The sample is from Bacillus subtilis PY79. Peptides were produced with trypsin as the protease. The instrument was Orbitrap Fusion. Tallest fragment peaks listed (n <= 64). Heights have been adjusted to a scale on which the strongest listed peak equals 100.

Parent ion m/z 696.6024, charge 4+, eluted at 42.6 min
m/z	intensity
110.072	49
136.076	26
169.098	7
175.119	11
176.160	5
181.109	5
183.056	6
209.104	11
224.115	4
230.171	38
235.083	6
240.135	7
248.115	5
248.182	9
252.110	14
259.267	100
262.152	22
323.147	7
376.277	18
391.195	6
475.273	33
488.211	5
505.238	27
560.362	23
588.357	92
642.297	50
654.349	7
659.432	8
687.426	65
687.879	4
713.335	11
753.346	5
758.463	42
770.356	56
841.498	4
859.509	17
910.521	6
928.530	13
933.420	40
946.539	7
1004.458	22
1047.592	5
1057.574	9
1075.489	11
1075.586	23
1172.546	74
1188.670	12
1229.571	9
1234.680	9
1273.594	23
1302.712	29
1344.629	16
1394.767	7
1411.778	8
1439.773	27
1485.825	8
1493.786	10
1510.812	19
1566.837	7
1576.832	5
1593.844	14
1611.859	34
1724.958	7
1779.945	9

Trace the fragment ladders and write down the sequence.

Precursor record: m/z 696.6024 | charge 4+ | neutral mass 2782.380 Da.

y ladder as read from the C-terminus, with water plus a proton (19.018) as the base:
y1 175.119: +156.101 = R
y2 262.152: +87.033 = S
y3 391.195: +129.043 = E
y4 505.238: +114.043 = N
y5 642.297: +137.059 = H
y6 713.335: +71.038 = A
y7 770.356: +57.021 = G
y8 933.420: +163.064 = Y
y9 1004.458: +71.038 = A
y10 1075.489: +71.031 = A
y11 1172.546: +97.057 = P
y12 1273.594: +101.048 = T
y13 1344.629: +71.035 = A
Going from the last y ion to the whole peptide (MH+): 1438.76 = residues not identified by this step

b series from the N-terminal end, starting value H+ (1.007):
b? 475.273: +474.266 = a gap that may be M + N, after taking off the terminal +229.16 (this step gives no order)
b? 588.357: +113.084 = L/I
b? 687.426: +99.069 = V
b? 758.463: +71.037 = A
b? 859.509: +101.046 = T
b? 946.539: +87.030 = S
b? 1075.586: +129.047 = E
b? 1188.670: +113.084 = L/I
b? 1302.712: +114.042 = N
b? 1439.773: +137.061 = H
b? 1510.812: +71.039 = A
b? 1611.859: +101.047 = T
b? 1779.945: +168.086 = a gap that may be A + P (this step gives no order)

Putting the steps together: [gap 474.266]LVATSELNHATPAAYGAHNESR. This is not a full sequence. Any L could be I.

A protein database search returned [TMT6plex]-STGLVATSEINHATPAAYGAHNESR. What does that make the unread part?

- [TMT6plex]-STG: calculated 474.264, observed 474.266
Whole peptide: calculated 2782.384 Da, measured 2782.380.

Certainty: 99%
Annotated peaks: y1 175.119, y2 262.152, y3 391.195, y4 505.238, y5 642.297, y6 713.335, y7 770.356, y8 933.420, y9 1004.458, y10 1075.489, y11 1172.546, y12 1273.594, y13 1344.629, b3 475.273, b4 588.357, b5 687.426, b6 758.463, b7 859.509, b8 946.539, b9 1075.586, b10 1188.670, b11 1302.712, b12 1439.773, b13 1510.812, b14 1611.859, b16 1779.945, y4-NH3 488.211, b7-H2O 841.498, b8-H2O 928.530, b9-H2O 1057.574, b13-NH3 1493.786, b14-H2O 1593.844, a4 560.362, a5 659.432, a9 1047.592, a12 1411.778, int(PA) 169.098, int(HA-CO) 181.109, int(HA) 209.104, int(NH-CO) 224.115, int(PAA) 240.135, int(NH) 252.110, int(NHA) 323.147, imm(H) 110.072, imm(Y) 136.076, intact tag 230.171